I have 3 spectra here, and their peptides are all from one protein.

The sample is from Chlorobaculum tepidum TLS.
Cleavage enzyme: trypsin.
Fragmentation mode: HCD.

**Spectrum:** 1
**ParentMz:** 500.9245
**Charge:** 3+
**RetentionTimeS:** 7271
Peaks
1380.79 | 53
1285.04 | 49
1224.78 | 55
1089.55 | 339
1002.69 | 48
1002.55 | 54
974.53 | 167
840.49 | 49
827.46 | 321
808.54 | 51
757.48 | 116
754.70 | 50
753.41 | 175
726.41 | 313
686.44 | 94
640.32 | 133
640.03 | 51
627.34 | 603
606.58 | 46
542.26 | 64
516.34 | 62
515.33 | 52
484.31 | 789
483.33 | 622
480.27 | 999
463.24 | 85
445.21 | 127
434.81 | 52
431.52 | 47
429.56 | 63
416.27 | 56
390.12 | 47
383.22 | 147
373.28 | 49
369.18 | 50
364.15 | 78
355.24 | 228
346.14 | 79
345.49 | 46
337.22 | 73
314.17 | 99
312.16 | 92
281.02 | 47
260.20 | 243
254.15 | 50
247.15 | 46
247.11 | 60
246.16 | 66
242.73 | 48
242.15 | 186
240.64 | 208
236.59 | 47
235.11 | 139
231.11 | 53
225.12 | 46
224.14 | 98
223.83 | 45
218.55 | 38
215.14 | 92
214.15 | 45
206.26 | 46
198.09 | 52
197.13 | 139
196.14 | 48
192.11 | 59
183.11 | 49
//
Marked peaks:
246.16	y2+
383.22	y3+
192.11	y3++
480.27	y4+
240.64	y4++
627.34	y5+
314.17	y5++
726.41	y6+
827.46	y7+
974.53	y8+
1089.55	y9+
463.24	y4-NH3+
198.09	b3-H2O+
254.15	int(GPV)
312.16	int(PVD)
346.14	int(DFT-H2O)
364.15	int(DFT)
369.18	int(GPVD)
Candidate peptides:
  ASGPVDFTVFPHAR (very strong, 99%)

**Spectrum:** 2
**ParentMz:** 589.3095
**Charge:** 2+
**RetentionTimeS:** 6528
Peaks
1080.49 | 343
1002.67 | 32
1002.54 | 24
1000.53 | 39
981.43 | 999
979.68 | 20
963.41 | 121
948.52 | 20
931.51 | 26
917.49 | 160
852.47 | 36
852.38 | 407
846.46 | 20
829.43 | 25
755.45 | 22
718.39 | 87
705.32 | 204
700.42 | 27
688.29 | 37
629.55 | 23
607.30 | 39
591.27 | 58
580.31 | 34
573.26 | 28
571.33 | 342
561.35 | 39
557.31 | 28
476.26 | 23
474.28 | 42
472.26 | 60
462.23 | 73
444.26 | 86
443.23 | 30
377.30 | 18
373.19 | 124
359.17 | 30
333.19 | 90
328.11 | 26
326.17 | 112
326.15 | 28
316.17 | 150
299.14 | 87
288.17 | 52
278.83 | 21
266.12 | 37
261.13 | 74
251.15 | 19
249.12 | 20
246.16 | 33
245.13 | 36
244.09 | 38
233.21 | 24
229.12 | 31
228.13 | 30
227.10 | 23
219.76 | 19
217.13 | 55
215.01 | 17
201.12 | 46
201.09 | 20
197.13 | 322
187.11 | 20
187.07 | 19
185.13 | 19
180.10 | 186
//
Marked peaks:
474.28	y4+
571.33	y5+
718.39	y6+
846.46	y7+
917.49	y8+
261.13	b2+
607.30	b5+
829.43	y7-NH3+
1000.53	y9-CH4SO+
197.13	b2-CH4SO+
557.31	p-CH4SO++
Candidate peptides:
  IM(+15.99)AQFPPMVK (very strong, 99%)

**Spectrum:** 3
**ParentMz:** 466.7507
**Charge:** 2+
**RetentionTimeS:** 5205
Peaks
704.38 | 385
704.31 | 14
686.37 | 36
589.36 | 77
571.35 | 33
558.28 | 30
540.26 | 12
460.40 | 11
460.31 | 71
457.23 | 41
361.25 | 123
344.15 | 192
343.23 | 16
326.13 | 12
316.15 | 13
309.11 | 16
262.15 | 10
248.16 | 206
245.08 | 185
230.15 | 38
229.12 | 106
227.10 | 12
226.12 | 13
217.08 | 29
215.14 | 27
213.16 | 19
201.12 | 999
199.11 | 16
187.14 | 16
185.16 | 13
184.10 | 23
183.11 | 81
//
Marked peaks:
248.16	y2+
361.25	y3+
460.31	y4+
589.36	y5+
704.38	y6+
229.12	b2+
344.15	b3+
230.15	y2-H2O+
343.23	y3-H2O+
571.35	y5-H2O+
686.37	y6-H2O+
326.13	b3-H2O+
201.12	a2+
316.15	a3+
185.16	int(VL-CO)
187.14	int(LT-CO)
213.16	int(VL)
215.14	int(LT)
217.08	int(DE-CO)
245.08	int(DE)
457.23	int(LDEV)
Candidate peptides:
  DLDEVLTK (very strong, 99%)

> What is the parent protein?
DUF4136 domain-containing protein (CT1519, Q8KCA5).

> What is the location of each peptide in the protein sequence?
ASGPVDFTVFPHAR (82-95), DLDEVLTK (178-185), IMAQFPPMVK (186-195).

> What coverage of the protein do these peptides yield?
32 of 195 residues, which is 16%.